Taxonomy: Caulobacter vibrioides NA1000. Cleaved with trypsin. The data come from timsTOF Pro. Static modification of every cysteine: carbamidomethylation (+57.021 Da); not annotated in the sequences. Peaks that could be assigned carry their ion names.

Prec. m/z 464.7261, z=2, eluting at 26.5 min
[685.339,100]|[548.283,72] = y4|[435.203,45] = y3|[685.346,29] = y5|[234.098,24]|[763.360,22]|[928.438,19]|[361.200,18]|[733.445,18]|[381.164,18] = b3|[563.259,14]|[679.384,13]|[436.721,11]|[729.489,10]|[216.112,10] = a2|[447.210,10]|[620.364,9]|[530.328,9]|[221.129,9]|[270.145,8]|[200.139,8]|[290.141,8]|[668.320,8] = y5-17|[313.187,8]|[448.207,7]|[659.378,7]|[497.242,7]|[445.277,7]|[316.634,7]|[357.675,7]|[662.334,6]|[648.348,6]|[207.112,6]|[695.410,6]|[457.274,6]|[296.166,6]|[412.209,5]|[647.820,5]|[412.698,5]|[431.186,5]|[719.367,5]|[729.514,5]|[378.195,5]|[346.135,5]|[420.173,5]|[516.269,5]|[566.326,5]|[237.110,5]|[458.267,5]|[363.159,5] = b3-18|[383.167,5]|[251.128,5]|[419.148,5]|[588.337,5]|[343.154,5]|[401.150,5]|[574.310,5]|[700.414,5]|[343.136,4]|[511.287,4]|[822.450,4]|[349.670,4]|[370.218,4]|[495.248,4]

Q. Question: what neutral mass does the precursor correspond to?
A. Computed: 927.438 Da. Method: (m/z − 1.00728) × 2.

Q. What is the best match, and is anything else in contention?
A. GWHLMER
Chance of being right: 95%
Alternatives: none

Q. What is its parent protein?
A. Malate synthase (CCNA_01843, A0A0H3C7J5), residues 168 to 174.